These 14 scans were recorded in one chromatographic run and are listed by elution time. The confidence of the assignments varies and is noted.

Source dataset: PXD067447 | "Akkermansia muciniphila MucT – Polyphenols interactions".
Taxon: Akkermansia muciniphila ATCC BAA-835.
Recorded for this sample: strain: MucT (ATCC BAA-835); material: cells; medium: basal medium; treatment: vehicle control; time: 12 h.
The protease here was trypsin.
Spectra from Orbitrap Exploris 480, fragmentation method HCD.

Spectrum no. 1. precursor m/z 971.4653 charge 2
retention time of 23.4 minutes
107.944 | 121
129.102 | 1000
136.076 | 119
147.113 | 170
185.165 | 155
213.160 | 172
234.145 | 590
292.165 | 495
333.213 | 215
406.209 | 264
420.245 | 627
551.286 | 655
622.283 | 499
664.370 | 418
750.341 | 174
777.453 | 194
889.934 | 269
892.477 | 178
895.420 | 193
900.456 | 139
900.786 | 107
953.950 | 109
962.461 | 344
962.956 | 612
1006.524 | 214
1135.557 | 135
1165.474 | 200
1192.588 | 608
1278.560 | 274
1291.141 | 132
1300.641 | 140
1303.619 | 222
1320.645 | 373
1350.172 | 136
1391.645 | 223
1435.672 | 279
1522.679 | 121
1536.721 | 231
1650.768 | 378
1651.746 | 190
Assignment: YKNTDQGENDIIMSVSK - 0.50; else YKNTDQGENDLIMSVSK - 0.50
Explained peaks (first sequence): 129.10 [y1-H2O+] | 551.29 [y5+] | 420.25 [y4+] | 962.96 [precursor-NH3++] | 1192.59 [y11+] | 234.15 [y2+] | 622.28 [b5+] | 292.17 [b2+] | 664.37 [y6+] | 1650.77 [y15+] | 1320.65 [y12+] | 962.46 [precursor-H2O++] | 1435.67 [y13+] | 1278.56 [b11+] | 889.93 [y16++] | 406.21 [b3+] | 1536.72 [y14+] | 1391.65 [b12+] | 1303.62 [y12-NH3+] | 333.21 [y3+] | 1006.52 [y9+] | 1165.47 [b10+] | 777.45 [y7+] | 892.48 [y8+] | 750.34 [b6+] | 147.11 [y1+] | 1135.56 [y10+] | 1522.68 [b13+] | 136.08 [Imm-Y]

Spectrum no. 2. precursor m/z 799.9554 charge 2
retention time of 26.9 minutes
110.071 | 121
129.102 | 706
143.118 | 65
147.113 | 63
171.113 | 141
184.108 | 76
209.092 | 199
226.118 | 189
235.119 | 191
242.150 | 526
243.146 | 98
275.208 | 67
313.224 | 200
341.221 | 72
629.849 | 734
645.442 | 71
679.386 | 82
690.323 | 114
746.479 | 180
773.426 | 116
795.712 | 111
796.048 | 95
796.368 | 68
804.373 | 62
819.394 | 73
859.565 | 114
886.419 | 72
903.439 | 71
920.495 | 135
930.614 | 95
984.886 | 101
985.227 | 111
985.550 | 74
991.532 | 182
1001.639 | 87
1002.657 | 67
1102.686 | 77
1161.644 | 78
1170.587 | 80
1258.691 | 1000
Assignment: VAAVPGIAFGNDKAIR - 0.90
Explained peaks: 1258.69 [y12+] | 629.85 [y12++] | 242.15 [b3+] | 313.22 [a4+] | 991.53 [y9+] | 171.11 [b2+] | 920.50 [y8+] | 773.43 [y7+] | 679.39 [y13++] | 1161.64 [y11+] | 341.22 [b4+] | 143.12 [a2+]
Probable co-eluting peptide: NKPHVNVGTIGHVDHGKTSLTAAITSVLAKK, 4+, precursor 799.20. Ions: 147.11 [y1+] | 243.15 [b2+] | 275.21 [y2+] | 746.48 [y7+] | 859.57 [y8+] | 1001.64 [y10+] | 1102.69 [y11+]

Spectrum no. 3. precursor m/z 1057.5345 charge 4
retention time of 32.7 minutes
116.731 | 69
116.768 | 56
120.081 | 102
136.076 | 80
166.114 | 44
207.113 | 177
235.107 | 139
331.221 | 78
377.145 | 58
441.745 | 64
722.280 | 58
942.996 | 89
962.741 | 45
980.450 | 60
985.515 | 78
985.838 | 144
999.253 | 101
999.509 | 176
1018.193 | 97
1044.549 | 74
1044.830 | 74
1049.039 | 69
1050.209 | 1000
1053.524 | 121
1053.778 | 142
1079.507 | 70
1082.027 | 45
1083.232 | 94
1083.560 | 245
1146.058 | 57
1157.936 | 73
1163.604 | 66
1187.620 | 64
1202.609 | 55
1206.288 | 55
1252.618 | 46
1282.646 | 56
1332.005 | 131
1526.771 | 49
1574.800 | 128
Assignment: AYFNDGAQLVPPHDKAVIKEVNSLTSEEYEPLPEDRR - 0.90
Explained peaks: 1050.21 [y27+++] | 1083.56 [y28+++ M+1] | 207.11 [a2+] | 235.11 [b2+] | 1574.80 [y27++] | 120.08 [Imm-F] | 1083.23 [y28+++] | 136.08 [Imm-Y] | 985.52 [y25+++] | 331.22 [y2+] | 1079.51 [b10+] | 1163.60 [y30+++] | 441.75 [y7++] | 980.45 [b9+] | 377.15 [int(FND)] | 722.28 [b7-NH3+] | 1146.06 [y19++] | 1282.65 [y34+++] | 1202.61 [y20++] | 1206.29 [y32+++] | 1082.03 [y18++] | 166.11 [y2++]

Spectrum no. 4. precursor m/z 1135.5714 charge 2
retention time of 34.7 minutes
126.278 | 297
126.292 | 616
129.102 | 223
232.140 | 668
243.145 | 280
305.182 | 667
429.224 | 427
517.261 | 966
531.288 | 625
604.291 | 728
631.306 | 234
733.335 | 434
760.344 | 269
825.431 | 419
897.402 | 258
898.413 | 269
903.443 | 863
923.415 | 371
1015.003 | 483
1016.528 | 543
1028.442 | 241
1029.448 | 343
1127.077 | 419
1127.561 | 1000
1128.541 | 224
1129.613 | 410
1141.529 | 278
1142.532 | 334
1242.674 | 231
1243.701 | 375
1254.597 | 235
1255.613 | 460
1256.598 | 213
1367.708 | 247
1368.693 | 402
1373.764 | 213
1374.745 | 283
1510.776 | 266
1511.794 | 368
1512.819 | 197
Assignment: NKWMAEHMLLLGIESPDGTK - 0.99
Explained peaks: 517.26 [y5+] | 903.44 [y9+] | 604.29 [y6+] | 305.18 [y3+] | 1016.53 [y10+] | 733.34 [y7+] | 429.22 [b3+] | 1129.61 [y11+] | 1142.53 [b9+ M+1] | 243.15 [b2+] | 1141.53 [b9+] | 898.41 [b7+ M+1] | 760.34 [b6+] | 1510.78 [y14+] | 897.40 [b7+] | 1367.71 [b11+] | 1028.44 [b8+] | 1254.60 [b10+] | 631.31 [b5+] | 129.10 [y1-H2O+]

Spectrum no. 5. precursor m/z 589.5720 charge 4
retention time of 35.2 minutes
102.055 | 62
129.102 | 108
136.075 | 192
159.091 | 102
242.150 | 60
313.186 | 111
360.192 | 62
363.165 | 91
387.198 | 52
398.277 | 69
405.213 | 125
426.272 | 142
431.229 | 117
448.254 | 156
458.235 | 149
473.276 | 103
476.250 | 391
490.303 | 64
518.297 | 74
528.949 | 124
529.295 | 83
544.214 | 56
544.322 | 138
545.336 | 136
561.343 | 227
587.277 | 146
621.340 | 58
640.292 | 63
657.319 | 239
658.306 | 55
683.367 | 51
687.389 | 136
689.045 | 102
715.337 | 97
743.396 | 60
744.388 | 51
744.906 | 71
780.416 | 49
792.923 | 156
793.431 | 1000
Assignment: DKEGNLLPDEERTTVLGSLLR - 0.90
Explained peaks: 793.43 [y14++] | 657.32 [b6+] | 687.39 [y12++] | 545.34 [y5+] | 529.30 [y14+++] | 744.91 [y13++] | 640.29 [b6-NH3+] | 102.06 [Imm-E] | 387.20 [int(ERT)]

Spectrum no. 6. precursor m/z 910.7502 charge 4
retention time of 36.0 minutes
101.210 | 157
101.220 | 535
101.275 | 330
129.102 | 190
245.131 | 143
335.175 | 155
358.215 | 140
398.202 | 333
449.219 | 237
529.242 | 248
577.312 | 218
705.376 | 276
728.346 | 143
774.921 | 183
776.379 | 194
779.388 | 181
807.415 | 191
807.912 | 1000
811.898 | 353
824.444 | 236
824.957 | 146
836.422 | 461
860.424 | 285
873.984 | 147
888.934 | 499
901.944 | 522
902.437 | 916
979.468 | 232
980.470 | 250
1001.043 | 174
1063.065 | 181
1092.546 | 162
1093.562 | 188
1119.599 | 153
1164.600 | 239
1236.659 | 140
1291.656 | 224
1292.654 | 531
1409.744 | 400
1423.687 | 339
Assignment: MLLIGKPAPHFSANAVVNGTIVPDFSLDQFKGKK - 0.60; else something unlisted - 0.40
Explained peaks: 1409.74 [y12+] | 705.38 [y12++] | 824.44 [b16++] | 129.10 [y1-H2O+] | 774.92 [b15++] | 1001.04 [b20-H2O++] | 873.98 [b17++] | 245.13 [b2+] | 358.22 [b3+]
Probable co-eluting peptide: TPAQMGAALAEAMKNKGM, 2+, precursor 910.45. Ions: 335.18 [y3+] | 398.20 [b4+] | 449.22 [y4+] | 529.24 [b5+] | 577.31 [y5+] | 779.39 [y7+] | 979.47 [y9+] | 1092.55 [y10+] | 1291.66 [y13+]

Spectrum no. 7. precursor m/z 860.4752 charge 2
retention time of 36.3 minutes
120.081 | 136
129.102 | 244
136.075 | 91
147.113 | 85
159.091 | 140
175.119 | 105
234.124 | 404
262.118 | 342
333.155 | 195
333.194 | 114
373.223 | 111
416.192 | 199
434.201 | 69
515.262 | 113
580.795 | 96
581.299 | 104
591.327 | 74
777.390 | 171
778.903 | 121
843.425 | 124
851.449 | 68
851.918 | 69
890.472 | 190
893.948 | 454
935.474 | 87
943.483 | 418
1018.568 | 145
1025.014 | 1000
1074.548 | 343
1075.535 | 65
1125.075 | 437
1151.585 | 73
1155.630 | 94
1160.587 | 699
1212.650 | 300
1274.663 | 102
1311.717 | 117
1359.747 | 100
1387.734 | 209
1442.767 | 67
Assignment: ALVEMGRYPSLGLWK - 0.60; else something unlisted - 0.40
Explained peaks: 129.10 [y1-H2O+] | 1387.73 [b13+] | 159.09 [Imm-W] | 778.90 [b14-NH3++] | 333.19 [y2+] | 1274.66 [b12+] | 1359.75 [a13+] | 136.08 [Imm-Y] | 147.11 [y1+] | 851.45 [precursor-H2O++]
Probable co-eluting peptide: NFATVYVTENMVGHKLGEFAPTR, 3+, precursor 861.10. Ions: 175.12 [y1+] | 262.12 [b2+] | 333.16 [b3+] | 434.20 [b4+] | 591.33 [y5+] | 777.39 [y7+] | 890.47 [y8+] | 1018.57 [y9+] | 1155.63 [y10+] | 1212.65 [y11+] | 1311.72 [y12+]

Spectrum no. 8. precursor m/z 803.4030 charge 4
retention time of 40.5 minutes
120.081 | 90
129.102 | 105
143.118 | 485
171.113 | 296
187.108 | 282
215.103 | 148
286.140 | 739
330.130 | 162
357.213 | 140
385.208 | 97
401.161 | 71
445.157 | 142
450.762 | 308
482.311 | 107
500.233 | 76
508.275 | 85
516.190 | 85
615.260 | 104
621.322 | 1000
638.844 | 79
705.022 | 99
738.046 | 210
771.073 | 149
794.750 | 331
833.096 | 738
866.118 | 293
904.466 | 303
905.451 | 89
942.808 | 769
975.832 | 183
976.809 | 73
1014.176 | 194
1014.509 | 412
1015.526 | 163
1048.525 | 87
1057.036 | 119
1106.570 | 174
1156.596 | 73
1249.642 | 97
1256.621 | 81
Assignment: GLDVDDVDAVVNFELPRDPEDYVHRIGR - 0.90
Explained peaks: 621.32 [y10++] | 942.81 [y24+++] | 286.14 [b3+] | 833.10 [y21+++] | 143.12 [a2+] | 1014.51 [y26+++ M+1] | 794.75 [y20+++] | 450.76 [y7++] | 904.47 [y23+++] | 171.11 [b2+] | 866.12 [y22+++] | 187.11 [int(DV-CO)] | 738.05 [y18+++] | 1014.18 [y26+++] | 975.83 [y25+++] | 1106.57 [y18++] | 1015.53 [y8+] | 330.13 [int(DVD)] | 771.07 [y19+++] | 215.10 [int(DV)] | 445.16 [int(DVDD)] | 357.21 [a4+] | 1057.04 [y17++] | 615.26 [b6+] | 705.02 [y17+++] | 385.21 [b4+] | 120.08 [Imm-F] | 1048.53 [y17-NH3++] | 508.28 [y8++] | 500.23 [b5+]

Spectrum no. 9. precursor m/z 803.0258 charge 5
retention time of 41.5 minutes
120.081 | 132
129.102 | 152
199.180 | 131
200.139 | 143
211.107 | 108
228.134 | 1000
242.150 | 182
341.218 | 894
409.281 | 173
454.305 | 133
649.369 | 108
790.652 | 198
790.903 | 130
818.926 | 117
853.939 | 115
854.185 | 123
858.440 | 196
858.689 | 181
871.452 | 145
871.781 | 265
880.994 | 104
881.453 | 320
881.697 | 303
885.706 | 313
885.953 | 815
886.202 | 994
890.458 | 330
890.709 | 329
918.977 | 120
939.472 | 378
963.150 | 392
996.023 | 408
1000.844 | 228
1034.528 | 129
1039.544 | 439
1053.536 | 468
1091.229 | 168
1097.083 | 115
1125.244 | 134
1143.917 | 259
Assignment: LNLIQGTLGTLAGFPTRVAGEKLGNGNYHEWIEGKEK - 0.90
Explained peaks: 228.13 [b2+] | 341.22 [b3+] | 1053.54 [y29+++] | 963.15 [y26+++] | 939.47 [y25+++] | 871.78 [y23+++ M+1] | 1143.92 [y32+++] | 1000.84 [y27+++] | 242.15 [int(IQ)] | 1091.23 [y30+++] | 129.10 [y1-H2O+] | 871.45 [y23+++] | 200.14 [a2+] | 454.31 [b4+] | 120.08 [Imm-F] | 1034.53 [y28+++] | 211.11 [b2-NH3+]

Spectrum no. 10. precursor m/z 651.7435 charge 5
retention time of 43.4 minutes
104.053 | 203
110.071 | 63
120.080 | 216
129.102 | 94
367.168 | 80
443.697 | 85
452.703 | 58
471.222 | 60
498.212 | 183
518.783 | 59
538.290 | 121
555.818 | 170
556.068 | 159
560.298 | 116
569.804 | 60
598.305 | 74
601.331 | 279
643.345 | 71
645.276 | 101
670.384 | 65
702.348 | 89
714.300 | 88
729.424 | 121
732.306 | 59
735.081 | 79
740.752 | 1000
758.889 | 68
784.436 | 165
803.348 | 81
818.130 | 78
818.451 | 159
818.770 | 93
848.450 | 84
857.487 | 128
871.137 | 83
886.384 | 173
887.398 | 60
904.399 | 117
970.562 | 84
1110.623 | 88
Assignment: HTQMFSATMPDNIRQLAQTLLQKPETVR - 0.90
Explained peaks: 740.75 [y19+++] | 601.33 [y5+] | 120.08 [Imm-F] | 104.05 [Imm-M] | 498.21 [b4+] | 886.38 [b8-H2O+] | 784.44 [y20+++] | 857.49 [y7+] | 729.42 [y6+] | 904.40 [b8+] | 645.28 [b5+] | 1110.62 [y19++] | 714.30 [b6-H2O+] | 443.70 [b8-H2O++] | 970.56 [y8+] | 803.35 [b7+] | 367.17 [b3+] | 110.07 [Imm-H] | 732.31 [b6+] | 452.70 [b8++]

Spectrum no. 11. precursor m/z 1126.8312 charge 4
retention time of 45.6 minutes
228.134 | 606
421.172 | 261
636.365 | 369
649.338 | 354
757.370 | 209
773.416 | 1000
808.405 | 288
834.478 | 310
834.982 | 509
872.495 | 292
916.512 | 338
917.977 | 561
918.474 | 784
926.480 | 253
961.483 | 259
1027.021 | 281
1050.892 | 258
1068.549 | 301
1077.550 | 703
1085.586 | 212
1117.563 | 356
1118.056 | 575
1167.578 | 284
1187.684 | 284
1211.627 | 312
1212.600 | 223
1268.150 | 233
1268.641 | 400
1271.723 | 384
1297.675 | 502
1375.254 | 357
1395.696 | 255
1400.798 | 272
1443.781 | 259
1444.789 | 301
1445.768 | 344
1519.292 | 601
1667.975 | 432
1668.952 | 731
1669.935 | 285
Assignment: YNDRPWVGIQFHPESILTPNGLQLLGNFPDNVVPSGQKEK - 0.60; else something unlisted - 0.40
Explained peaks: 773.42 [y7+] | 1077.55 [b18++] | 1118.06 [b19-NH3++ M+1] | 1297.68 [y12+] | 1268.64 [b22++ M+1] | 1117.56 [b19-NH3++] | 649.34 [y12++] | 1211.63 [b32+++] | 1068.55 [y10-NH3+] | 872.50 [y8+] | 808.41 [y15++] | 1027.02 [b17++] | 961.48 [b16-H2O++] | 1268.15 [b22++] | 1212.60 [b10-NH3+] | 1085.59 [y10+] | 757.37 [b12++]

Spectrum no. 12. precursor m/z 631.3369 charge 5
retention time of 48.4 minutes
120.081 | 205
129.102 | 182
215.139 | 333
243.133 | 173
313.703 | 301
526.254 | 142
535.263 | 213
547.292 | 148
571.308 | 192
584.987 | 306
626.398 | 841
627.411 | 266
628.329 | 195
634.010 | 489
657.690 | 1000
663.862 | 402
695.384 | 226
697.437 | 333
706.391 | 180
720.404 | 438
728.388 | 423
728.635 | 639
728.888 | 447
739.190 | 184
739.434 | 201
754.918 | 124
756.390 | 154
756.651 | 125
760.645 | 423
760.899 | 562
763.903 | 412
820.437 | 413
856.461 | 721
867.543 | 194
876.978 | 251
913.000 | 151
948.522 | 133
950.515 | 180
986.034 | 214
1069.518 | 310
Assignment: LEERPIDDTIAFLIDKVKSTYEDKASR - 0.90
Explained peaks: 657.69 [y17+++] | 634.01 [y16+++] | 720.40 [b6-H2O+] | 820.44 [y14++] | 763.90 [y13++] | 215.14 [a2+] | 1069.52 [b9+] | 584.99 [y15+++] | 876.98 [y15++] | 695.38 [y18+++] | 986.03 [y17++] | 535.26 [b9++] | 120.08 [Imm-F] | 950.52 [y16++] | 243.13 [b2+] | 547.29 [y14+++] | 526.25 [b9-H2O++]

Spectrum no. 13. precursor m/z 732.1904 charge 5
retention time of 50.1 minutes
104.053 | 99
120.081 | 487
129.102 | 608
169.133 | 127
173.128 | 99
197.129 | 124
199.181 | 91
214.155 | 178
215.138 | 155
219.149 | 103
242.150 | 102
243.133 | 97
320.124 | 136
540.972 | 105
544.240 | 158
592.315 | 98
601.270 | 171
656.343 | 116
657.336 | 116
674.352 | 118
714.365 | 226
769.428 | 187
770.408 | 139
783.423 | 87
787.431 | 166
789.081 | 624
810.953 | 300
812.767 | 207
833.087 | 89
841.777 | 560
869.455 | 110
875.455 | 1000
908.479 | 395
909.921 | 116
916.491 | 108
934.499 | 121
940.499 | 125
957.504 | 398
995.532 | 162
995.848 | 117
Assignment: QIGFDIIFVTSAPTDDEGRDLLRALGVPMREPK - 0.90
Explained peaks: 875.46 [y24+++] | 789.08 [y21+++] | 129.10 [y1-H2O+] | 841.78 [y23+++] | 120.08 [Imm-F] | 957.50 [y26+++] | 908.48 [y25+++] | 812.77 [y22+++] | 769.43 [b7-H2O+] | 214.16 [a2+] | 787.43 [b7+] | 544.24 [b5-NH3+] | 770.41 [b7-NH3+] | 320.12 [int(GFD)] | 169.13 [int(VP-CO)] | 197.13 [int(VP)] | 934.50 [b8+] | 674.35 [b6+] | 656.34 [b6-H2O+] | 657.34 [b6-NH3+] | 916.49 [b8-H2O+] | 242.15 [b2+] | 104.05 [Imm-M]

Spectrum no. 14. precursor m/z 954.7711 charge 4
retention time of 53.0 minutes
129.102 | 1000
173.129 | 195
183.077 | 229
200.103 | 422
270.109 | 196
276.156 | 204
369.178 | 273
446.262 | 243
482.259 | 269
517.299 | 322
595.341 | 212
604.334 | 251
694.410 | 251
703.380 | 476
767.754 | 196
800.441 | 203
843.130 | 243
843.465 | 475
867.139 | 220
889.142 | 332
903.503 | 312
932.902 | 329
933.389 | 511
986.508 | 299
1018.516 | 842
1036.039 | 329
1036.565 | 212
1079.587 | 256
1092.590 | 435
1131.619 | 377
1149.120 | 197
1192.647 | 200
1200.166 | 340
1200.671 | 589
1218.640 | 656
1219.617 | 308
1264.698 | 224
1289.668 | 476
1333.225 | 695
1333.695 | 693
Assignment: IKYYLFGHGKPGAPVKEALTEVQASLDSLWAAVEK - 0.90
Explained peaks: 129.10 [y1-H2O+] | 1018.52 [y9+] | 1218.64 [y11+] | 1200.67 [b22++ M+1] | 703.38 [y6+] | 1289.67 [y12+] | 843.47 [b23+++ M+1] | 1131.62 [y10+] | 1200.17 [b22++] | 517.30 [y5+] | 903.50 [y8+] | 1079.59 [b9+] | 604.33 [b10++] | 446.26 [y4+] | 843.13 [b23+++] | 595.34 [b10-H2O++] | 276.16 [y2+] | 800.44 [b22+++] | 1192.65 [y22++]